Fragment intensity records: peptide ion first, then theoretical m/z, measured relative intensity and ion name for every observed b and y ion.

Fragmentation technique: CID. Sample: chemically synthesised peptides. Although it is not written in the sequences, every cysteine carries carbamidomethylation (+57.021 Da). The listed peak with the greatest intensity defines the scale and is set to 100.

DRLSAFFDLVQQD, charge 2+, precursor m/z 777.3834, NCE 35
262.103, 9 y2
272.135, 1 b2
385.219, 2 b3
390.162, 18 y3
419.216, 1 b7 2+
472.251, 7 b4
476.730, 1 b8 2+
489.230, 9 y4
533.272, 4 b9 2+
543.289, 13 b5
582.806, 7 b10 2+
602.314, 7 y5
646.835, 8 b11 2+
690.357, 22 b6
710.865, 45 b12 2+
717.341, 13 y6
837.425, 30 b7
864.410, 13 y7
952.452, 16 b8
1011.478, 10 y8
1065.536, 34 b9
1082.515, 4 y9
1164.605, 100 b10
1169.547, 2 y10
1282.631, 3 y11
1292.663, 37 b11
1420.722, 1 b12

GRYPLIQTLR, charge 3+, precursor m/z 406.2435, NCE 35
175.119, 6 y1
189.100, 1 b3 2+
195.129, 1 y3 2+
214.130, 1 b2
237.627, 3 b4 2+
259.158, 13 y4 2+
288.203, 5 y2
294.169, 11 b5 2+
315.700, 16 y5 2+
350.711, 100 b6 2+
372.242, 1 y6 2+
377.193, 5 b3
389.251, 28 y3
414.740, 13 b7 2+
420.769, 1 y7 2+
465.264, 6 b8 2+
474.246, 2 b4
517.309, 48 y4
521.806, 2 b9 2+
580.351, 1 y9 2+
587.330, 26 b5
630.393, 7 y5
700.414, 9 b6
743.477, 1 y6
828.473, 1 b7

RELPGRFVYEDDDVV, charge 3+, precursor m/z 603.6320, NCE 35
200.121, 1 b3 2+
217.155, 1 y2
277.158, 1 b5 2+
286.151, 1 b2
332.182, 1 y3
355.209, 1 b6 2+
399.235, 1 b3
447.209, 1 y4
478.277, 2 b8 2+
496.288, 1 b4
553.309, 1 b5
559.809, 3 b9 2+
562.235, 1 y5
624.330, 2 b10 2+
657.304, 1 y11 2+
681.844, 1 b11 2+
691.278, 1 y6
705.830, 1 y12 2+
709.410, 1 b6
739.357, 1 b12 2+
762.372, 1 y13 2+
796.871, 38 b13 2+
846.405, 100 b14 2+
854.341, 1 y7
856.479, 1 b7
953.410, 1 y8
955.547, 1 b8
1100.478, 1 y9
1118.611, 1 b9
1362.680, 1 b11

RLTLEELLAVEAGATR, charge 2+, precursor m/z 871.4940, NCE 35
270.192, 2 b2
276.167, 2 y2
347.204, 2 y3
371.240, 3 b3
404.225, 5 y4
444.251, 1 y9 2+
475.262, 91 y5
484.324, 7 b4
520.311, 9 b9 2+
565.314, 1 y11 2+
569.845, 6 b10 2+
604.305, 11 y6
613.367, 41 b5
629.836, 1 y12 2+
634.366, 2 b11 2+
669.885, 2 b12 2+
686.378, 3 y13 2+
698.396, 3 b13 2+
703.373, 14 y7
742.409, 47 b6
774.410, 31 y8
784.438, 2 b15 2+
793.443, 1 y15 2+
855.493, 25 b7
887.495, 23 y9
968.578, 30 b8
1000.579, 69 y10
1039.615, 43 b9
1129.621, 66 y11
1138.683, 35 b10
1258.664, 17 y12
1267.726, 100 b11
1338.763, 14 b12
1371.748, 13 y13
1395.784, 11 b13
1466.821, 12 b14
1472.796, 23 y14
1567.869, 14 b15
1585.880, 28 y15

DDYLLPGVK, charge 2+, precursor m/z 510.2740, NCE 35
147.113, 2 y1
231.061, 19 b2
246.181, 5 y2
257.173, 1 y5 2+
303.203, 6 y3
394.124, 100 b3
395.247, 33 y7 2+
400.255, 96 y4
452.761, 3 y8 2+
513.340, 2 y5
620.293, 52 b5
626.424, 93 y6
717.345, 3 b6
774.367, 1 b7
789.487, 52 y7
873.435, 11 b8
904.514, 1 y8

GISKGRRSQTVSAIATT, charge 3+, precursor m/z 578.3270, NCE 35
171.113, 1 b2
193.624, 1 b4 2+
221.113, 5 y2
222.134, 1 b5 2+
258.145, 1 b3
292.150, 1 y3
378.235, 1 b7 2+
386.240, 1 b4
405.234, 1 y4
421.751, 1 b8 2+
443.261, 1 b5
476.271, 1 y5
485.781, 1 b9 2+
536.305, 1 b10 2+
563.304, 1 y6
567.809, 3 y11 2+
585.839, 1 b11 2+
599.362, 1 b6
629.355, 1 b12 2+
662.372, 1 y7
664.873, 9 b13 2+
674.371, 1 y13 2+
721.415, 33 b14 2+
738.418, 1 y14 2+
755.464, 1 b7
756.934, 100 b15 2+
763.420, 1 y8
807.458, 70 b16 2+
842.495, 1 b8
891.478, 1 y9
978.510, 1 y10

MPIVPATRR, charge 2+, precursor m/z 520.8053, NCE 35
175.119, 17 y1
229.101, 4 b2
252.156, 1 y4 2+
300.682, 21 y5 2+
331.220, 5 y2
342.185, 56 b3
350.217, 15 y6 2+
406.759, 13 y7 2+
432.268, 3 y3
433.749, 5 b8 2+
441.253, 25 b4
455.285, 54 y8 2+
503.305, 39 y4
538.306, 2 b5
600.358, 100 y5
609.343, 3 b6
699.426, 27 y6
710.391, 79 b7
812.510, 8 y7
866.492, 16 b8
909.563, 14 y8

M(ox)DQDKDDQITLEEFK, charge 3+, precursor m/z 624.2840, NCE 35
212.116, 1 y3 2+
263.070, 2 b2
294.181, 7 y2
317.629, 1 b5 2+
333.179, 1 y5 2+
375.142, 1 b6 2+
383.703, 6 y6 2+
391.128, 2 b3
423.224, 4 y3
432.656, 8 b7 2+
440.245, 5 y7 2+
496.685, 46 b8 2+
504.274, 2 y8 2+
506.155, 4 b4
552.266, 19 y4
553.227, 38 b9 2+
561.787, 1 y9 2+
603.751, 15 b10 2+
619.301, 1 y10 2+
634.250, 1 b5
660.293, 3 b11 2+
665.350, 28 y5
724.814, 5 b12 2+
740.862, 6 y12 2+
749.277, 4 b6
766.398, 100 y6
789.335, 6 b13 2+
804.891, 8 y13 2+
862.405, 7 y14 2+
862.870, 7 b14 2+
864.304, 7 b7
879.482, 22 y7
992.363, 26 b8
1007.541, 1 y8
1105.447, 5 b9
1122.568, 1 y9
1206.494, 1 b10
1319.578, 1 b11
1577.664, 1 b13

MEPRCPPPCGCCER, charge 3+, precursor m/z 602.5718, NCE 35
175.119, 1 y1
257.626, 1 b4 2+
261.090, 9 b2
312.615, 1 y4 2+
337.641, 1 b5 2+
341.126, 1 y5 2+
358.143, 1 b3
386.167, 3 b6 2+
421.141, 1 y6 2+
434.694, 7 b7 2+
464.192, 1 y3
469.668, 1 y7 2+
483.220, 4 b8 2+
514.244, 1 b4
518.194, 4 y8 2+
563.236, 6 b9 2+
566.720, 11 y9 2+
591.746, 3 b10 2+
624.223, 1 y4
646.736, 1 y10 2+
671.762, 1 b11 2+
674.275, 4 b5
681.244, 8 y5
724.786, 1 y11 2+
751.777, 1 b12 2+
771.328, 1 b6
773.312, 100 y12 2+
816.298, 1 b13 2+
837.834, 4 y13 2+
841.275, 5 y6
868.380, 1 b7
938.328, 8 y7
965.433, 1 b8
1035.380, 2 y8
1125.464, 1 b9
1132.433, 1 y9
1182.485, 1 b10
1292.464, 1 y10